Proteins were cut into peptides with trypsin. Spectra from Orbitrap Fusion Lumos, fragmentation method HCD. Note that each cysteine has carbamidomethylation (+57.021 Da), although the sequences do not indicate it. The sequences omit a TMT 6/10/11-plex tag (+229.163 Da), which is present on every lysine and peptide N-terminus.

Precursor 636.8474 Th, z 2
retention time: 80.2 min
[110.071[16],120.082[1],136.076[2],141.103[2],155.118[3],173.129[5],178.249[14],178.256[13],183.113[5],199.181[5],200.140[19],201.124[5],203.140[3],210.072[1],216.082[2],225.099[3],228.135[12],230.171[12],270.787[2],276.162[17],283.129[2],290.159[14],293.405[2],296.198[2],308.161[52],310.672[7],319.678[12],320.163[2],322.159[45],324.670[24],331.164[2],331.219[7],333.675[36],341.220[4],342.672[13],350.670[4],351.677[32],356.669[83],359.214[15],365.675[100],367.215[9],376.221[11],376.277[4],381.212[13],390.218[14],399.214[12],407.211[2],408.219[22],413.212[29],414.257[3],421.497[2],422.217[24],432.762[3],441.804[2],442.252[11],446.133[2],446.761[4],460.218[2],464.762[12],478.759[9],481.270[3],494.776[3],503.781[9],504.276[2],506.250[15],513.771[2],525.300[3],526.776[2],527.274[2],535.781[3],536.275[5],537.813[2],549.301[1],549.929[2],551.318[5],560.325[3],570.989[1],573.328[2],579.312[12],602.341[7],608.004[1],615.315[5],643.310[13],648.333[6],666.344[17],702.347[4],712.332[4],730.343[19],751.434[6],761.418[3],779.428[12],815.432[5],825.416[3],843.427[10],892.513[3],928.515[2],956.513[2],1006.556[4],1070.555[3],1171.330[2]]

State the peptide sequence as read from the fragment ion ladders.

The neutral mass is 1271.680 Da for the 2+ precursor at m/z 636.8474.

b series, reading in from the N-terminus, initial value a proton (1.007):
b1 359.214: +358.207 = E with the terminal +229.16
b2 506.250: +147.036 = M(+15.99)
b3 643.310: +137.060 = H
b4 730.343: +87.033 = S
b5 843.427: +113.084 = L/I
b6 956.513: +113.086 = L/I
b7 1070.555: +114.042 = N
The whole peptide (MH+ - H2O) lies 184.12 above the last b ion, matching a gap that fits A + L/I (order open)

So far the sequence reads EM[Oxidation]HSLLN{184.12}, with masses in place of the unread parts. L stands for leucine or isoleucine, which have the same mass.

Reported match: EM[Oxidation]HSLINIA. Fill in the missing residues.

- IA: calculated 184.121, observed 184.12
Peptide mass: 1271.675 Da (calculated).

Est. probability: 99%
Fragment matches: 110.071: imm(H), 203.140: y2, 230.171: tag ion, 331.219: a1, 341.220: LIN internal, 356.669: b4-H2O++, 359.214: b1, 365.675: b4++, 413.212: b5-H2O++, 422.217: b5++, 442.252: b2-CH4SO, 478.759: b6++, 506.250: b2, 526.776: b7-H2O++, 527.274: b7-H2O++ isotope, 535.781: b7++, 579.312: b3-CH4SO, 615.315: a3, 643.310: b3, 666.344: b4-CH4SO, 702.347: a4, 712.332: b4-H2O, 730.343: b4, 779.428: b5-CH4SO, 815.432: a5, 825.416: b5-H2O, 843.427: b5, 892.513: b6-CH4SO, 928.515: a6, 956.513: b6, 1006.556: b7-CH4SO, 1070.555: b7